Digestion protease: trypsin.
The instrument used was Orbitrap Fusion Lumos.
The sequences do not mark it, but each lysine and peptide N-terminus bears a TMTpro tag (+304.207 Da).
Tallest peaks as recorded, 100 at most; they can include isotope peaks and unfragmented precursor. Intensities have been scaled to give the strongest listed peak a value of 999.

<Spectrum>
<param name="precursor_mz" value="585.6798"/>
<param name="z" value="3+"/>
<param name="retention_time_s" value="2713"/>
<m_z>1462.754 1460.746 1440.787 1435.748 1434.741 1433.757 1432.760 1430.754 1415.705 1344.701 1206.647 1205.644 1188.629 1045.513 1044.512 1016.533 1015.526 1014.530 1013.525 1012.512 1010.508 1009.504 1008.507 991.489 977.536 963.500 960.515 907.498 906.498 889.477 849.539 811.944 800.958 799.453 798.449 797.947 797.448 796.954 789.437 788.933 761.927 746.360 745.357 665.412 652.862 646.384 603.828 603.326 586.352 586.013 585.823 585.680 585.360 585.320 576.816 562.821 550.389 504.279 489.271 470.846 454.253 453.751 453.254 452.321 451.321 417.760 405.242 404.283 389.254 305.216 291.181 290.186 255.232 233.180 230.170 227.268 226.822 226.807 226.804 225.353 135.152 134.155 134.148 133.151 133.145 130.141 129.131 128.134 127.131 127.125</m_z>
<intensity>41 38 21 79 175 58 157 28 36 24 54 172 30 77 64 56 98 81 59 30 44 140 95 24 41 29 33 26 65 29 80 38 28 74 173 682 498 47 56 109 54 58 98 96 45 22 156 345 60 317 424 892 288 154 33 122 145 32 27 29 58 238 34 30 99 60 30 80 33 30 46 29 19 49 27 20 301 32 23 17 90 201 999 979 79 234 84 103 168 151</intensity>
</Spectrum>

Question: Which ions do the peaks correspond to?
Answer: 451.321 = y1+, 550.389 = y2+, 665.412 = y3+, 849.539 = y5+, 906.498 = b5+, 453.751 = b5++, 977.536 = b6+, 489.271 = b6++, 1205.644 = b8+, 603.326 = b8++, 652.862 = b9++, 646.384 = b3-NH3+, 889.477 = b5-NH3+, 960.515 = b6-NH3+, 1188.629 = b8-NH3+, 585.680 = precursor+++, 305.216 = intact tag, 127.125 = reporter ion, 127.131 = reporter ion, 128.134 = reporter ion, 129.131 = reporter ion, 130.141 = reporter ion, 133.145 = reporter ion, 133.151 = reporter ion, 134.148 = reporter ion, 134.155 = reporter ion, 135.152 = reporter ion, 452.321 = y1+ M+1, 454.253 = b5++ M+1, 586.013 = precursor+++ M+1, 586.352 = precursor+++ M+2, 603.828 = b8++ M+1, 907.498 = b5+ M+1, 1206.647 = b8+ M+1

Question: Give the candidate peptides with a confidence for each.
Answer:
1. TRTQDAIDVK | 99%

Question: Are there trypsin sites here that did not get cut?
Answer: Count: 1. Location: after R2.

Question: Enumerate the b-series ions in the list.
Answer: b5, b6, b8 and b9.